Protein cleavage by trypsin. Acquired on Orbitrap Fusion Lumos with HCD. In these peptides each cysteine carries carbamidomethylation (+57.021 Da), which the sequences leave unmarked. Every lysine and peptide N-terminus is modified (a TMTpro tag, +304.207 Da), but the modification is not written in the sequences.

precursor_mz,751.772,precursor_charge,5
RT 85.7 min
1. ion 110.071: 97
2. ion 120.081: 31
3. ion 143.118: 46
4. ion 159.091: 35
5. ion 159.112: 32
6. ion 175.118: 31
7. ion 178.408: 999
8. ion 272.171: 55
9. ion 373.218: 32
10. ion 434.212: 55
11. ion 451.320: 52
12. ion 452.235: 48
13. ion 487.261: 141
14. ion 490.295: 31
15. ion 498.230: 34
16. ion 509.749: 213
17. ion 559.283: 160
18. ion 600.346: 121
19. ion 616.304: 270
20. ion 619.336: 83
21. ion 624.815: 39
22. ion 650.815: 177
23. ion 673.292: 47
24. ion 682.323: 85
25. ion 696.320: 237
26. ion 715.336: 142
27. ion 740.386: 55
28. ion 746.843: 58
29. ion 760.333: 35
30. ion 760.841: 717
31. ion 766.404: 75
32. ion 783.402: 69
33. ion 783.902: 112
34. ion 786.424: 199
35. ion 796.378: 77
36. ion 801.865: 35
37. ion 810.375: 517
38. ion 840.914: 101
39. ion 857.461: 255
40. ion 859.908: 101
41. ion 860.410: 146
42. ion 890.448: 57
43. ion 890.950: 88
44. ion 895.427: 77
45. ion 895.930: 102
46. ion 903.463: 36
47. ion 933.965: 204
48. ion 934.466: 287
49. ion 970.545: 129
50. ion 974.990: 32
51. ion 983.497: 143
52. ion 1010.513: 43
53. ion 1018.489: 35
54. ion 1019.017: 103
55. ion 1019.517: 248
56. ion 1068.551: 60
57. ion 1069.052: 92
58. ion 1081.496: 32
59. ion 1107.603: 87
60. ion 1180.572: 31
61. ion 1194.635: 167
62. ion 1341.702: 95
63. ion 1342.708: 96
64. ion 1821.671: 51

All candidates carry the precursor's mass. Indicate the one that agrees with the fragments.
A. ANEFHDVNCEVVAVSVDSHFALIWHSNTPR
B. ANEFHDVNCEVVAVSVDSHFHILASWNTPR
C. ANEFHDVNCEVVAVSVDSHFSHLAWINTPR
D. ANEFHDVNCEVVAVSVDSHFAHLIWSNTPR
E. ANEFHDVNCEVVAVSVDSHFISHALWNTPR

Answer: C
The b and y ion matches total 28 for A, 27 for B, 32 for C, 27 for D and 29 for E.

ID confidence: 0.99
Peak annotations:
- 110.071: imm(H)
- 120.081: imm(F)
- 159.091: imm(W)
- 175.118: y1
- 272.171: y2
- 373.218: y3
- 452.235: b5^2+
- 487.261: y4
- 490.295: b2
- 509.749: b6^2+
- 559.283: b7^2+
- 600.346: y5
- 616.304: b8^2+
- 619.336: b3
- 696.320: b9^2+
- 760.841: b10^2+
- 766.404: b4
- 783.402: y13^2+
- 783.902: y13^2+ 13C
- 786.424: y6
- 801.865: b11-17^2+
- 810.375: b11^2+
- 840.914: y14^2+
- 857.461: y7
- 859.908: b12^2+
- 860.410: b12^2+ 13C
- 890.448: y15^2+
- 890.950: y15^2+ 13C
- 895.427: b13^2+
- 895.930: b13^2+ 13C
- 903.463: b5
- 933.965: y16^2+
- 934.466: y16^2+ 13C
- 970.545: y8
- 974.990: y17-17^2+
- 983.497: y17^2+
- 1010.513: y18-17^2+
- 1018.489: b6
- 1019.017: y18^2+
- 1019.517: y18^2+ 13C
- 1068.551: y19^2+
- 1069.052: y19^2+ 13C
- 1107.603: y9
- 1194.635: y10
- 1341.702: y11
- 1342.708: y11 13C